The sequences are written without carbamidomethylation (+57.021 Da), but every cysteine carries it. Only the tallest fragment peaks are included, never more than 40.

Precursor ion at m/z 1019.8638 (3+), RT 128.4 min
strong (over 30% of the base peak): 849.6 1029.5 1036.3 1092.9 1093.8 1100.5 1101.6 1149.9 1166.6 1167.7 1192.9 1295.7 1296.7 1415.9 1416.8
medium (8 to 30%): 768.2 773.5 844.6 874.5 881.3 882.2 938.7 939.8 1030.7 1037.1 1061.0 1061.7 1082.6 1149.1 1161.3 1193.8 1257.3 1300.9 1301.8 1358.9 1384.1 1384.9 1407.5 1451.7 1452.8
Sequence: VKDDSESLLLPVYM[Oxidation]GVEHNAASWLVLR - almost certain, 99%
PTMs: oxidation on M14; Theoretical neutral mass: 3056.5641 Da; Bond coverage: 15 of 26; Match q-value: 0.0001; Measured neutral mass: 3056.570 Da
Explained peaks: 773.5 [y6]; 844.6 [y7]; 874.5 [b8]; 882.2 [b16++]; 1029.5 [y9]; 1030.7 [y9 13C]; 1036.3 [y18++]; 1082.6 [b10-H2O]; 1092.9 [y19++]; 1100.5 [b10]; 1101.6 [b10 13C]; 1149.1 [y20++]; 1166.6 [y10]; 1167.7 [y10 13C]; 1192.9 [y21++]; 1257.3 [y22++]; 1295.7 [y11]; 1296.7 [b12]; 1300.9 [y23++]; 1415.9 [y25++]; 1451.7 [y13]

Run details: Sample details: organism: Bdellovibrio bacteriovorus; material: cells; extract: sucrose gradient top fraction (soluble cytosolic proteins); method: LTQ Orbitrap Velos, CID, 120 min stepped gradient. The protease used was trypsin. These are CID spectra. The fragment scans are low resolution (about ±0.5 m/z).